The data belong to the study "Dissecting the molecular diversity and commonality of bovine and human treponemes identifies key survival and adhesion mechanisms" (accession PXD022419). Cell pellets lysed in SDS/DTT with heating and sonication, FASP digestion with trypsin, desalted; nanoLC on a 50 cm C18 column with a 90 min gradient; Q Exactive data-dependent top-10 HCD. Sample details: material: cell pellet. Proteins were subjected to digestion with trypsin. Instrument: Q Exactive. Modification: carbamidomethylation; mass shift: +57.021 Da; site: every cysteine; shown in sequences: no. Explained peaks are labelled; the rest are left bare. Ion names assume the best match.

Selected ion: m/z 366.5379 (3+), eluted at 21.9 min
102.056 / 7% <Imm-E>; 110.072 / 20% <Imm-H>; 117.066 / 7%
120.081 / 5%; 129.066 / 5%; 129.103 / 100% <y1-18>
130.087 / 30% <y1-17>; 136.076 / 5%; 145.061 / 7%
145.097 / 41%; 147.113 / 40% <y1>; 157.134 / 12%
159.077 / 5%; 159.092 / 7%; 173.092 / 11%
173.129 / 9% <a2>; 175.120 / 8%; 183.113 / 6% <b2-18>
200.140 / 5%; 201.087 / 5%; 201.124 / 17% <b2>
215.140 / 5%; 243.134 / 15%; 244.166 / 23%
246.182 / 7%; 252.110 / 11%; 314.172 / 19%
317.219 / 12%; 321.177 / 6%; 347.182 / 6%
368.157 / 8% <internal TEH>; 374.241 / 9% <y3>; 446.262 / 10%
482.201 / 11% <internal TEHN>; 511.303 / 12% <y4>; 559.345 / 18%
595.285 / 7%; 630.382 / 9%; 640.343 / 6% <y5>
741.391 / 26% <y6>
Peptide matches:
  LSGVTEHNLK, probability 99%
Elemental formula: C47H80N14O16
Calculated mass: 1096.5877 Da
Mass error: +3.8 ppm
Share of listed intensity explained: 53%
Bonds covered: 6 of 9
Protein: UvrABC system protein A (uvrA, A0A0B7GW84)
Measured neutral mass: 1096.592 Da
Probable second peptide in the scan: TAIEAVK/2 at m/z 366.22, with b2 173.09, y2 246.18, y3 317.22, y4 446.26, y5 559.35, y6 630.38